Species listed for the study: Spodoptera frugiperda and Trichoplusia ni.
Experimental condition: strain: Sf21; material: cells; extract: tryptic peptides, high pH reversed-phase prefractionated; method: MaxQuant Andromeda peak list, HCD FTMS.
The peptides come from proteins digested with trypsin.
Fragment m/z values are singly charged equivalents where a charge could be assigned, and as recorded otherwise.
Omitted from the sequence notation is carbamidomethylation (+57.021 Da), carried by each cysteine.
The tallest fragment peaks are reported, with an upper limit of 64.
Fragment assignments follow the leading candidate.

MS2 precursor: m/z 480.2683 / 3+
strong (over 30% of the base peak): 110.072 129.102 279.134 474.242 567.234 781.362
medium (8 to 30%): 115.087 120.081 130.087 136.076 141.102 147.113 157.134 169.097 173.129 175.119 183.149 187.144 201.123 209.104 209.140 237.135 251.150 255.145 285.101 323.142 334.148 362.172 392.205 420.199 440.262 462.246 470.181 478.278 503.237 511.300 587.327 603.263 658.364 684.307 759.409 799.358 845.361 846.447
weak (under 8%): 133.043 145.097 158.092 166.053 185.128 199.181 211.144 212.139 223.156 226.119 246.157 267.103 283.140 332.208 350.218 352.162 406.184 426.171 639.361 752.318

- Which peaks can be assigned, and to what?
  175.119 y1
440.262 y4
511.300 y5
639.361 y6
237.135 b2
350.218 b3
478.278 b4
158.092 y1-NH3
255.145 y2-NH3
332.208 b3-H2O
209.140 a2
110.072 imm H

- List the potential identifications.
  - HVIQPPQQAPAPR | 99%

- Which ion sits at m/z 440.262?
  For m/z 440.262, the assignment is y4: the last 4 residues (PAPR), charge 1+.